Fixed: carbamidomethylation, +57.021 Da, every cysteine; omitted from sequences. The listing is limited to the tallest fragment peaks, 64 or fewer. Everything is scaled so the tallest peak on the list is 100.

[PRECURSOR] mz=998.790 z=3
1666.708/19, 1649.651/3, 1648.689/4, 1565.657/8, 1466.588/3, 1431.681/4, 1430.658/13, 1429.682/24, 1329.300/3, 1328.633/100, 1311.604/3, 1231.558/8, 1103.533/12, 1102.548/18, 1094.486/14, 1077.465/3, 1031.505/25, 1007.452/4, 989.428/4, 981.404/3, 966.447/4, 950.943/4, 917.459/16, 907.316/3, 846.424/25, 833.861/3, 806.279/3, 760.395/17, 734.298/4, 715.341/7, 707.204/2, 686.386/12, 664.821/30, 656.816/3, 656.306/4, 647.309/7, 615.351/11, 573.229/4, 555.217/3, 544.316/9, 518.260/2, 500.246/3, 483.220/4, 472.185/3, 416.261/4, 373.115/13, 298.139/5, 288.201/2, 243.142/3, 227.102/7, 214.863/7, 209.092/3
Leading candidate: NKQEFLSCSPCDVTPEANACAAQQLR
Certainty: 0.99
Calculated monoisotopic mass: 2993.3430 Da
Intensity explained: 88%
Cleavages seen: 19 of 25
From protein: Uncharacterized protein (A0A7M7TAN9)
Stretches of unproven order: N1-K2, Q3-E4, S7-C8, P10-D12, L25-R26
Identified fragments: 209.092 -> int. PE-H2O | 227.102 -> int. PE | 243.142 -> b2+ | 288.201 -> y2+ | 298.139 -> int. PEA | 373.115 -> int. PCD | 416.261 -> y3+ | 472.185 -> int. PCDV | 483.220 -> b4-NH3+ | 500.246 -> b4+ | 518.260 -> int. QEFL | 544.316 -> y4+ | 573.229 -> int. PCDVT | 615.351 -> y5+ | 647.309 -> b5+ | 656.306 -> y12-NH3++ | 664.821 -> y12++ | 686.386 -> y6+ | 715.341 -> y13++ | 760.395 -> b6+ | 833.861 -> b14++ | 846.424 -> y7+ | 917.459 -> y8+ | 950.943 -> y17++ | 989.428 -> b8-H2O+ | 1007.452 -> b8+ | 1031.505 -> y9+ | 1077.465 -> b9-NH3+ | 1094.486 -> b9+ | 1102.548 -> y10+ | 1231.558 -> y11+ | 1311.604 -> y12-NH3+ | 1328.633 -> y12+ | 1429.682 -> y13+ | 1466.588 -> b12+ | 1565.657 -> b13+ | 1648.689 -> b14-H2O+ | 1649.651 -> b14-NH3+ | 1666.708 -> b14+

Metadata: In terms of species, the sample is from Nasonia vitripennis. enzyme=trypsin. The instrument used was Q Exactive HF.